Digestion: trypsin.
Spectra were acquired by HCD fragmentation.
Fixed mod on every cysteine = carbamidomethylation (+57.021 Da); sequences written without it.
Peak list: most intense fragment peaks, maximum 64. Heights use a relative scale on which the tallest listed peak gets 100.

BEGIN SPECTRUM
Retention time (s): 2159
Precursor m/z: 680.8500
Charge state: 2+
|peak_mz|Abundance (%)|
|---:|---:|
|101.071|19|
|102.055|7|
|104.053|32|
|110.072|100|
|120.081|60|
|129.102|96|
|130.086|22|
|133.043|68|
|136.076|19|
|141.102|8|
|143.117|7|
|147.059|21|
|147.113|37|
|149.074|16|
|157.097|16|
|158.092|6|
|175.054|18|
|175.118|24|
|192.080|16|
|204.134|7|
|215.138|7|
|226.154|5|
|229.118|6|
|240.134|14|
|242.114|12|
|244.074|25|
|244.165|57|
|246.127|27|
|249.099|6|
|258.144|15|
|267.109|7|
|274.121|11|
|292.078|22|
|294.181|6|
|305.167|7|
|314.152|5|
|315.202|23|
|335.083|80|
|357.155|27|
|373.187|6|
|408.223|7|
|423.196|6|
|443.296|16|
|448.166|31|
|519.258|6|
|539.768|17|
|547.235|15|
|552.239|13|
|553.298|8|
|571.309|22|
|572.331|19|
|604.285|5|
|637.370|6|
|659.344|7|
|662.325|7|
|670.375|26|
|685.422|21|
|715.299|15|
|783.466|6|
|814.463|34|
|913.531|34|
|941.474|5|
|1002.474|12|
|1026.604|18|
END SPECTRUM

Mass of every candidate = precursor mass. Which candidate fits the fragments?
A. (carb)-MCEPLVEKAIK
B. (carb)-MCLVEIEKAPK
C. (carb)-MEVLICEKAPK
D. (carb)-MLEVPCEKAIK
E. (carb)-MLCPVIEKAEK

Option B.

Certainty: 99%
Fragment ions: y1 (147.113), y2 (244.165), y3 (315.202), y4 (443.296), y6 (685.422), y7 (814.463), y8 (913.531), b1 (175.054), b2 (335.083), b3 (448.166), b4 (547.235), y1-18 (129.102), y1-17 (130.086), y2-18 (226.154), a1 (147.059), int. CLV (373.187), imm. E (102.055), imm. M (104.053), imm. C(cam) (133.043)